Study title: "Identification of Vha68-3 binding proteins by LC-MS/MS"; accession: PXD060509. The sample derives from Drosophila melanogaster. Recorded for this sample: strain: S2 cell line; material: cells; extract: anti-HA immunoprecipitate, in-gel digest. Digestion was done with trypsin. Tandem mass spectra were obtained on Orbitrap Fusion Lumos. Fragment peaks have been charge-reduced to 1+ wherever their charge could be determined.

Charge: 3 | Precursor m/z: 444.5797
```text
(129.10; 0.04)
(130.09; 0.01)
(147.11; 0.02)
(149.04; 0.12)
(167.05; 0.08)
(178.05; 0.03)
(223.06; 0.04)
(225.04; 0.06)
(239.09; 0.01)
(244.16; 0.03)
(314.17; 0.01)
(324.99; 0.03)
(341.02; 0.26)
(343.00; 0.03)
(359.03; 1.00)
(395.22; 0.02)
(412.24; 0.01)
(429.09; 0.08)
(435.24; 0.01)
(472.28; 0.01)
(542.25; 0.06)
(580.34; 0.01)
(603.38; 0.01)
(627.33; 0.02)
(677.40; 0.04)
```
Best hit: TRHM(ox)LPTGFKK [90%]
Modifications: oxidation on M4; Elemental formula: C59H98N18O15S; Calculated mass: 1330.7180 Da; Precursor mass error: -0.5 ppm; Intensity explained: 10%; Neutral mass: 1330.717 Da; Order not fixed by the main ion series: T1-H3, T7-K10
Ion assignments:
129.10	y1-H2O
130.09	y1-NH3
147.11	y1
395.22	b3
542.25	b4
580.34	y5
677.40	y6